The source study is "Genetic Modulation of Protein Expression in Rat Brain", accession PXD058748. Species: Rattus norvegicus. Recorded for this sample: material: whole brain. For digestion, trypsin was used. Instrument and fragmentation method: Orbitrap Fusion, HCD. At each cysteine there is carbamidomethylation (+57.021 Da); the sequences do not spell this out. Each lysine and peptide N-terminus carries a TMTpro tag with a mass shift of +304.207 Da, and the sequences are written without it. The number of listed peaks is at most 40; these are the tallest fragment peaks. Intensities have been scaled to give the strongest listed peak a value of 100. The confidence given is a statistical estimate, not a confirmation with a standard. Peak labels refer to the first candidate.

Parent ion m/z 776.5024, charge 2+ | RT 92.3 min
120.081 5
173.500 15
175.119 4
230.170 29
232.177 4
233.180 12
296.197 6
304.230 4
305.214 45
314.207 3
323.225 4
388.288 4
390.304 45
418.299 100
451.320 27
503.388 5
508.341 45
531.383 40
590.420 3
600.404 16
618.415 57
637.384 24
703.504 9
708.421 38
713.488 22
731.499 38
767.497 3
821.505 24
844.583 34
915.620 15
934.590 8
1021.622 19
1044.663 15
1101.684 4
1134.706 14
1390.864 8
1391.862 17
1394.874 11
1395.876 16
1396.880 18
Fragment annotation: 296.197 is internal ISI-H2O | 305.214 is tag ion | 314.207 is internal ISI | 390.304 is a1 | 418.299 is b1 | 451.320 is y1 | 503.388 is a2 | 508.341 is y2 | 531.383 is b2 | 590.420 is a3 | 600.404 is b3-H2O | 618.415 is b3 | 637.384 is y3 | 703.504 is a4 | 708.421 is y4 | 713.488 is b4-H2O | 731.499 is b4 | 767.497 is p-H2O(2+) | 821.505 is y5 | 844.583 is b5 | 915.620 is b6 | 934.590 is y6 | 1021.622 is y7 | 1044.663 is b7 | 1101.684 is b8 | 1134.706 is y8
Peptide call: IISIIAEGK [secure]
PTMs: only the fixed ones
Precursor error: +0.6 ppm
Backbone bonds with an ion: 8 of 8
Protein match: Ran-binding protein 6 (Ranbp6, D4A634)
Residues: 1046-1054
Neutral mass: 1550.990 Da
Order not shown by the fragments: none